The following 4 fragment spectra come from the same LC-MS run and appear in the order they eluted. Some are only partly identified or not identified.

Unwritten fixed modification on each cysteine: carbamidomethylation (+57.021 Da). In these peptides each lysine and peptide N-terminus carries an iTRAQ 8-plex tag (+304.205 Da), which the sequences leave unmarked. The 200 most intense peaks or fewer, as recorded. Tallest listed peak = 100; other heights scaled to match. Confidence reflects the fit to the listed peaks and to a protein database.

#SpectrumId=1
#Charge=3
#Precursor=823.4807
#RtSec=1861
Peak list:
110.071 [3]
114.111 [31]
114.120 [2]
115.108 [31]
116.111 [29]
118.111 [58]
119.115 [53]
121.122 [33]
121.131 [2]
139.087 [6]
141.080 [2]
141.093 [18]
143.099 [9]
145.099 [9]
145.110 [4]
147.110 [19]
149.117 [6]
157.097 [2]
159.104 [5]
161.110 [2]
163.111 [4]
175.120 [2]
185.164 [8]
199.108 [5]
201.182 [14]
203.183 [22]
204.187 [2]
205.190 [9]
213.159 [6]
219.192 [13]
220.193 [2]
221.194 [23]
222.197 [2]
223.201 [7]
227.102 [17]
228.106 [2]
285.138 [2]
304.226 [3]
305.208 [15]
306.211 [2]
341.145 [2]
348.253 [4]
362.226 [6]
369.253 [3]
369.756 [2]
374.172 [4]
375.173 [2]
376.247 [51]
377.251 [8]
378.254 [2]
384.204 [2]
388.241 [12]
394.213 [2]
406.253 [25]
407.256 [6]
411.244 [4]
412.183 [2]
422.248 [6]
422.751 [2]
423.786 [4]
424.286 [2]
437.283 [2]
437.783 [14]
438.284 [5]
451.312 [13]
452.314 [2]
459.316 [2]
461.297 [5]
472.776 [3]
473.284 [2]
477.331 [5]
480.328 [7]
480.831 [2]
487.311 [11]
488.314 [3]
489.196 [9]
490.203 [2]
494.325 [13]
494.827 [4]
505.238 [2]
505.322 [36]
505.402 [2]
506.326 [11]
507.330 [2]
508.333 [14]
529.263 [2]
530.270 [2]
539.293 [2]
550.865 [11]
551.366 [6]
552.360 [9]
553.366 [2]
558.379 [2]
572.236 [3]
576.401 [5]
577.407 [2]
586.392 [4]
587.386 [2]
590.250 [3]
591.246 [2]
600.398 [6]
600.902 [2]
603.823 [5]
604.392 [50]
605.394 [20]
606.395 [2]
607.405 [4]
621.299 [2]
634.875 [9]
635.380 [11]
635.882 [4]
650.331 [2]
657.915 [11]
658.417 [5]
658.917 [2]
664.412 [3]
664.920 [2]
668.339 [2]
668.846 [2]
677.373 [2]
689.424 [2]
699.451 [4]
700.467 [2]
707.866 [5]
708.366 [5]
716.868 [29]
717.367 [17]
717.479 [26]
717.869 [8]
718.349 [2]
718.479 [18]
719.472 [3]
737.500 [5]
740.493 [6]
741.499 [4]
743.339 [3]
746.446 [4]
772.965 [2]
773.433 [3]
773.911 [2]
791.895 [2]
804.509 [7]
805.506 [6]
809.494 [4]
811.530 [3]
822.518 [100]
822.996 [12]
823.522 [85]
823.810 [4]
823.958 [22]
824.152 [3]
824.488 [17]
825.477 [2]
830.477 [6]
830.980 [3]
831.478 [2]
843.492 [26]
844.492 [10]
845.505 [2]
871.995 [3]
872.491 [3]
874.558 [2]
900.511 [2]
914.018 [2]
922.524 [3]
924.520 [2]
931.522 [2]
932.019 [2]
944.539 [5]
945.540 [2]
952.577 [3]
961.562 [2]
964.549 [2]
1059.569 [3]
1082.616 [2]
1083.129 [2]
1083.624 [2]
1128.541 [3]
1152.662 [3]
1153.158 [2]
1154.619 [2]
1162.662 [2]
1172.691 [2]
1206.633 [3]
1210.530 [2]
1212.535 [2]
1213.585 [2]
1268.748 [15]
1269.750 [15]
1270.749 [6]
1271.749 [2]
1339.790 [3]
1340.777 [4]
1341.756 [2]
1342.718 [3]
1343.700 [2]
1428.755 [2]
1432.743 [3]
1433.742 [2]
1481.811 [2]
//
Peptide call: KHILVDTEDTTVGK, probability 90%
Assignments: y_1 = 451.312; y_2 = 508.333; y_3 = 607.405; y_5 = 809.494; y_6 = 924.520; y_8 = 1154.619; b_1 = 737.500; b_1 2+ = 369.253; b_2 = 874.558; b_2 2+ = 437.783; b_3 2+ = 494.325; b_4 2+ = 550.865; b_5 2+ = 600.398; b_6 2+ = 657.915; b_8 2+ = 772.965; b_9 2+ = 830.477; b_11 2+ = 931.522; b_10-H2O 2+ = 871.995; b_11-H2O 2+ = 922.524; immonium H = 110.071; intact tag = 305.208; reporter ion = 114.111; reporter ion = 114.120; reporter ion = 115.108; reporter ion = 116.111; reporter ion = 118.111; reporter ion = 119.115; reporter ion = 121.122; intact tag 13C = 306.211; b_1 2+ 13C = 369.756; b_2 2+ 13C = 438.284; y_1 13C = 452.314; b_3 2+ 13C = 494.827; b_4 2+ 13C = 551.366; b_5 2+ 13C = 600.902; b_6 2+ 13C = 658.417; b_6 2+ 13C2 = 658.917; b_9 2+ 13C = 830.980; b_9 2+ 13C2 = 831.478; b_10-H2O 2+ 13C = 872.491; b_11 2+ 13C = 932.019

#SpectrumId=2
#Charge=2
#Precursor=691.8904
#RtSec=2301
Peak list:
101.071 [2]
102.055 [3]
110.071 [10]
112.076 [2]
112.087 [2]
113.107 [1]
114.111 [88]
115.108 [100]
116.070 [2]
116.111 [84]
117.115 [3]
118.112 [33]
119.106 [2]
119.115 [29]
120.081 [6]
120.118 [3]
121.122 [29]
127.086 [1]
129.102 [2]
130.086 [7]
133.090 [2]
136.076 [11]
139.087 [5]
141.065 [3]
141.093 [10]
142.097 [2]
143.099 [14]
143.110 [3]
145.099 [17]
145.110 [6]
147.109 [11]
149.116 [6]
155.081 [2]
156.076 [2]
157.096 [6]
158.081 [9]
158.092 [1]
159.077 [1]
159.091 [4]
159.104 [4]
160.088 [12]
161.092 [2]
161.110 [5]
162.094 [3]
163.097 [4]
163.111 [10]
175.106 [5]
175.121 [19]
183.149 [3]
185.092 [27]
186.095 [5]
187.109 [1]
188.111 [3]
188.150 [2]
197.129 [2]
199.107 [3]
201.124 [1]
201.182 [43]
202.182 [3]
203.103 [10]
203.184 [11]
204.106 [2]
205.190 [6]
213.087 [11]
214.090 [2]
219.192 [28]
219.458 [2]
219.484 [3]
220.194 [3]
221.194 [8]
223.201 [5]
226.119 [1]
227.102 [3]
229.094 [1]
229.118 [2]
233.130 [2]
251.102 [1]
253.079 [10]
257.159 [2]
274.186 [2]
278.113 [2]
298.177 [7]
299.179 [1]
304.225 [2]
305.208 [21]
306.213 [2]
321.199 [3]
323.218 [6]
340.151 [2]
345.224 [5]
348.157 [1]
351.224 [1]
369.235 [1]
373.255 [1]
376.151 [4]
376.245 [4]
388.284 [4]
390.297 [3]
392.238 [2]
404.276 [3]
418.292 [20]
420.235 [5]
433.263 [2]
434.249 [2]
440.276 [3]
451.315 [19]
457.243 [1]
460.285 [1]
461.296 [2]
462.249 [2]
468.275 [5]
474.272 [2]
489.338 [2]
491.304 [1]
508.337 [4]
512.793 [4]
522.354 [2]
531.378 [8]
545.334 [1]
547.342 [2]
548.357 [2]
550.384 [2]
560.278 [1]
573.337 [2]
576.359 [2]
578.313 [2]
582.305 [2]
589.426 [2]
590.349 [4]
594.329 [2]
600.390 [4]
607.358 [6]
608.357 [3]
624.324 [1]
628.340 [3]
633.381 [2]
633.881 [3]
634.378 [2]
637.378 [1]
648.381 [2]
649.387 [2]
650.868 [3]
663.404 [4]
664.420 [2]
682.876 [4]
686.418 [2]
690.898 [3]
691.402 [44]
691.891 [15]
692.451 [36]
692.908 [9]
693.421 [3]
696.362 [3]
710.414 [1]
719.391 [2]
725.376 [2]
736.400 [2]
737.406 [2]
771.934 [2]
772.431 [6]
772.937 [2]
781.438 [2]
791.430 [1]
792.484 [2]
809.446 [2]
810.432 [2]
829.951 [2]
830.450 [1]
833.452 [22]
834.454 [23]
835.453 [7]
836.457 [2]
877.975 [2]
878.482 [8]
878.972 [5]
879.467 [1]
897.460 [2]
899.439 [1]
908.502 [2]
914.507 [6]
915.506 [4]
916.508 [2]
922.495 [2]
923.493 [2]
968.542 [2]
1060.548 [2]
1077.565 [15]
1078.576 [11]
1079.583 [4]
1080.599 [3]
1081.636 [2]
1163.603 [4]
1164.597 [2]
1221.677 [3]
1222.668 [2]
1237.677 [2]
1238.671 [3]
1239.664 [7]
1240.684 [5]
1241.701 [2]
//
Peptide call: YNNLVEAVR selected as M+1, probability 90%
Assignments: y_1 = 175.121; y_2 = 274.186; y_3 = 345.224; y_4 = 474.272; y_5 = 573.337; y_6 = 686.418; y_8 = 914.507; b_1 = 468.275; b_3 = 696.362; b_4 = 809.446; b_5 = 908.502; y_1-NH3 = 158.092; y_2-NH3 = 257.159; y_4-NH3 = 457.243; b_4-H2O = 791.430; a_1 = 440.276; precursor-NH3 2+ = 682.876; immonium E = 102.055; immonium R-NH3 = 112.087; immonium Y = 136.076; reporter ion = 113.107; reporter ion = 114.111; reporter ion = 115.108; reporter ion = 116.111; reporter ion = 117.115; reporter ion = 118.112; reporter ion = 119.106; reporter ion = 119.115; reporter ion = 120.118; reporter ion = 121.122; y_8 13C = 915.506; y_8 13C2 = 916.508

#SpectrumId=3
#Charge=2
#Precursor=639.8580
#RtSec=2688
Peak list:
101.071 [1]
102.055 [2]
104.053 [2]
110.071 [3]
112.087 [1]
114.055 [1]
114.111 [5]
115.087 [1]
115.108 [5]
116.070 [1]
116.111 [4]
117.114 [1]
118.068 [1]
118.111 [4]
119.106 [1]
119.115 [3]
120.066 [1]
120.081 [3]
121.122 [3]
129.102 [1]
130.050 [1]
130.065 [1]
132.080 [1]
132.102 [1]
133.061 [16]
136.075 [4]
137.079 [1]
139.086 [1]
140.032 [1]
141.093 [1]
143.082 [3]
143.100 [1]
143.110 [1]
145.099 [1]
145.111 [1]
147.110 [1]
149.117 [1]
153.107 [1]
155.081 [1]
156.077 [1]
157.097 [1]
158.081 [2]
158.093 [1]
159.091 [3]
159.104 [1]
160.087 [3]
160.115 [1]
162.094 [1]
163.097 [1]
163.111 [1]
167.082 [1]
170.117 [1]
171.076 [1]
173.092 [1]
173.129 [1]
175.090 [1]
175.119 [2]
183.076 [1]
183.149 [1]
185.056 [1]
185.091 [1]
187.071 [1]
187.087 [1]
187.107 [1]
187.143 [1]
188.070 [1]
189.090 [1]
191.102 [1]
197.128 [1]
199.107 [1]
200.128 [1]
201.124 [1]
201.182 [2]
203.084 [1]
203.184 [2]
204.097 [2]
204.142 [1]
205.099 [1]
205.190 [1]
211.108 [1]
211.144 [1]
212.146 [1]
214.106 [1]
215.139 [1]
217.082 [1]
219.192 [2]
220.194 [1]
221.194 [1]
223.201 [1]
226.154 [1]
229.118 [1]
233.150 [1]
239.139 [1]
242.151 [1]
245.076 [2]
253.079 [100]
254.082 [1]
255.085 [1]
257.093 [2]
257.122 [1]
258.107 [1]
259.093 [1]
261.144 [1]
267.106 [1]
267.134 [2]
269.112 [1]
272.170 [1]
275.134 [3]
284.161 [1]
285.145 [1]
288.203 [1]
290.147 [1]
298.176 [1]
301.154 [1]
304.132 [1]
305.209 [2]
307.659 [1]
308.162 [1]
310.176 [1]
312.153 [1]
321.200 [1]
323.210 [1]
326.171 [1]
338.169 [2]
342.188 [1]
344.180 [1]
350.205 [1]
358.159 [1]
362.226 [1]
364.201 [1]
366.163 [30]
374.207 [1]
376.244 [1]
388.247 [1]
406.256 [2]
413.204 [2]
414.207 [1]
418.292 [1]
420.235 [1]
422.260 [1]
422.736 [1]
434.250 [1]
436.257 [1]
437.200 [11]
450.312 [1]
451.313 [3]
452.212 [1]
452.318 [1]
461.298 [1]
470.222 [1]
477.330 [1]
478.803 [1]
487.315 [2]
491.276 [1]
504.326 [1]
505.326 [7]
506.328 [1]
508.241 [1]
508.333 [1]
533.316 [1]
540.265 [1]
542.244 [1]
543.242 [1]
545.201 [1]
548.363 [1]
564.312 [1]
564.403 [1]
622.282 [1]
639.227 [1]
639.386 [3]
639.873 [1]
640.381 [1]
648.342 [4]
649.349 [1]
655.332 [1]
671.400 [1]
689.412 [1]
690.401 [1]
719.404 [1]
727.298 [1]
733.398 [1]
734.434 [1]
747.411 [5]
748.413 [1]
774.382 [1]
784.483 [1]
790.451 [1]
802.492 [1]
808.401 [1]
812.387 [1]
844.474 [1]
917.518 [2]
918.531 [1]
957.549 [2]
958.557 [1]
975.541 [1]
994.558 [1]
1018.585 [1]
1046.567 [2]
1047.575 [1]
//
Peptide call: TVPSIDELT, probability 70%
Assignments: y_2 = 233.150; y_7 = 774.382; b_1 = 406.256; b_2 = 505.326; b_4 = 689.412; b_5 = 802.492; b_6 = 917.518; b_7 = 1046.567; y_1-H2O = 102.055; y_2-H2O = 215.139; y_3-H2O = 344.180; b_2-H2O = 487.315; b_4-H2O = 671.400; b_5-H2O = 784.483; a_2 = 477.330; intact tag = 305.209; reporter ion = 114.111; reporter ion = 115.108; reporter ion = 116.111; reporter ion = 117.114; reporter ion = 118.111; reporter ion = 119.106; reporter ion = 119.115; reporter ion = 121.122; b_2 13C = 506.328; b_7 13C = 1047.575

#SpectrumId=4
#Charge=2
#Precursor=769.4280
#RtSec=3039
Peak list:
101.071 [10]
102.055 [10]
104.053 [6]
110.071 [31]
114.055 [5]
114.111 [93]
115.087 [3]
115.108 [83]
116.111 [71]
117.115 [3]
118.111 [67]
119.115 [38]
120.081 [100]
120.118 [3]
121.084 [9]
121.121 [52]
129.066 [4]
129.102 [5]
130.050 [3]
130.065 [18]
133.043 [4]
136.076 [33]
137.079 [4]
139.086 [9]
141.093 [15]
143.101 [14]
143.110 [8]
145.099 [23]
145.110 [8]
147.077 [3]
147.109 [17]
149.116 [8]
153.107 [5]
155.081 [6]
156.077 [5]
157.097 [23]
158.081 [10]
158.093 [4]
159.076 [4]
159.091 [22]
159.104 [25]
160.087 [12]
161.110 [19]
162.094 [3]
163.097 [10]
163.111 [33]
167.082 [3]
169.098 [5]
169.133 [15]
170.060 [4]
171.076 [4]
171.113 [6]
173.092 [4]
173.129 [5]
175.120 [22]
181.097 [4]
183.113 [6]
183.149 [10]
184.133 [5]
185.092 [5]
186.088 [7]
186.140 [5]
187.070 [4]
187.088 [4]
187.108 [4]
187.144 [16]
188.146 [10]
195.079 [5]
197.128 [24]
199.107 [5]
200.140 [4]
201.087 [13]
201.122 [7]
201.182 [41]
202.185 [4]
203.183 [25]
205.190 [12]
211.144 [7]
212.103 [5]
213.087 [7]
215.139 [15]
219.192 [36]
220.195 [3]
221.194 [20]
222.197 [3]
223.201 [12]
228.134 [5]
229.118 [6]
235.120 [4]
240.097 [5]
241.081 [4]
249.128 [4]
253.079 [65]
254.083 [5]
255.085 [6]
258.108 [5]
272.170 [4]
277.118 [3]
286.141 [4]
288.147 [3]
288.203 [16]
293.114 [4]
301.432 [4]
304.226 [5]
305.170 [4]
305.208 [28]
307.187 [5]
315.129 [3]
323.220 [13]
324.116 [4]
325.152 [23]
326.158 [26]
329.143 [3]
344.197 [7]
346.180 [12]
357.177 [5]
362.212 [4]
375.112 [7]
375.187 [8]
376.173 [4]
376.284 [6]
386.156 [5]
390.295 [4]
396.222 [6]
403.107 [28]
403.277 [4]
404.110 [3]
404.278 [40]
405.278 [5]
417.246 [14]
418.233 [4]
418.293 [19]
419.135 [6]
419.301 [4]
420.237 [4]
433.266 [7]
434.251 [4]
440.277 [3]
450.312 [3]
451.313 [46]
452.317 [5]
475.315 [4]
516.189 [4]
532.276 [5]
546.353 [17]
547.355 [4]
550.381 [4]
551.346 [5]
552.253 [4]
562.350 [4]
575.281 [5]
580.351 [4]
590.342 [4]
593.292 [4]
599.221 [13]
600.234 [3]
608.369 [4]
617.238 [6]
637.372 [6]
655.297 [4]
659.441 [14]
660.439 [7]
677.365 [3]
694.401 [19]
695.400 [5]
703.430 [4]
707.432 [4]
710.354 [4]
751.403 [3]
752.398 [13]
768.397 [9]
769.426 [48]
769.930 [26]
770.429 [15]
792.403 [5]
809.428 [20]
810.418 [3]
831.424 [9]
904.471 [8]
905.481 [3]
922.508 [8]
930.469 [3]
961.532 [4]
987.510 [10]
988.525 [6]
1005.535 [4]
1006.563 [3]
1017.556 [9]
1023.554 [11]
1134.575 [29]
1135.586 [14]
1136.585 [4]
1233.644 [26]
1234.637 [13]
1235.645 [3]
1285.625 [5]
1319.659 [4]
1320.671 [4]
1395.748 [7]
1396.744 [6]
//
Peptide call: VFGVGLEDELR, probability 70%
Assignments: y_1 = 175.120; y_2 = 288.203; y_3 = 417.246; y_4 = 532.276; y_7 = 831.424; y_9 = 987.510; y_10 = 1134.575; b_1 = 404.278; b_2 = 551.346; b_3 = 608.369; b_4 = 707.432; y_1-NH3 = 158.093; a_1 = 376.284; precursor 2+ = 769.426; immonium E = 102.055; reporter ion = 114.111; reporter ion = 115.108; reporter ion = 116.111; reporter ion = 117.115; reporter ion = 118.111; reporter ion = 119.115; reporter ion = 120.118; reporter ion = 121.121; b_1 13C = 405.278; precursor 2+ 13C = 769.930; precursor 2+ 13C2 = 770.429; y_10 13C = 1135.586; y_10 13C2 = 1136.585

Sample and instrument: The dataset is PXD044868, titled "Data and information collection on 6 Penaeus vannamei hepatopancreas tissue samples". Organism: Penaeus vannamei. Proteins were proteolysed with trypsin. Which instrument? Q Exactive HF.